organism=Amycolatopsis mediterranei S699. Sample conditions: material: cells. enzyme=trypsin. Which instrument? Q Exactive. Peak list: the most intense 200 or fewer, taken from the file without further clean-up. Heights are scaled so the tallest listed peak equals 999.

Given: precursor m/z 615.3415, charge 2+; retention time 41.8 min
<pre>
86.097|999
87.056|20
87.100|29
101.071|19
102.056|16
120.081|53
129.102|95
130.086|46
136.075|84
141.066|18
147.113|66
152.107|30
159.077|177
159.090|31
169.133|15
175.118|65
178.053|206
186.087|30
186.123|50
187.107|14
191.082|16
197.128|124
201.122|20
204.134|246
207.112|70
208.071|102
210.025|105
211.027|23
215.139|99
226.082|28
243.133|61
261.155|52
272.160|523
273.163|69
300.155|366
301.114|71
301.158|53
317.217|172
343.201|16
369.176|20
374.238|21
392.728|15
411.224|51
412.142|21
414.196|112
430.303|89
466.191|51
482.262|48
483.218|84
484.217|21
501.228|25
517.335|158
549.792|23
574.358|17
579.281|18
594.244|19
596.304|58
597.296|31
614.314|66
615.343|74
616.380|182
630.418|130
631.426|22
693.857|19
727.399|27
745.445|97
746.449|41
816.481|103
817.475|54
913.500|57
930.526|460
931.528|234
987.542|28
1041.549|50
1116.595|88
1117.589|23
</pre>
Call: LE(cam)NADLSLLGK
Conf.: medium, 65%
Next best: (cam)-LENADLSLLGK, very low, 10%
Observed mass: 1228.668 Da
Assignments (first sequence):
147.11 y1
204.13 y2
317.22 y3
430.30 y4
517.34 y5
630.42 y6
745.45 y7
816.48 y8
930.53 y9
1116.60 y10
300.16 b2
414.20 b3
129.10 y1-H2O
130.09 y1-NH3
186.12 y2-H2O
187.11 y2-NH3
913.50 y9-NH3
549.79 y10-H2O^2+
272.16 a2
615.34 precursor^2+
186.09 int. NA
201.12 int. LS
301.11 int. E(cam)N
86.10 imm. L/I
87.06 imm. N
87.10 imm. L/I isotope
273.16 a2 isotope
301.16 b2 isotope
631.43 y6 isotope
746.45 y7 isotope
931.53 y9 isotope
1117.59 y10 isotope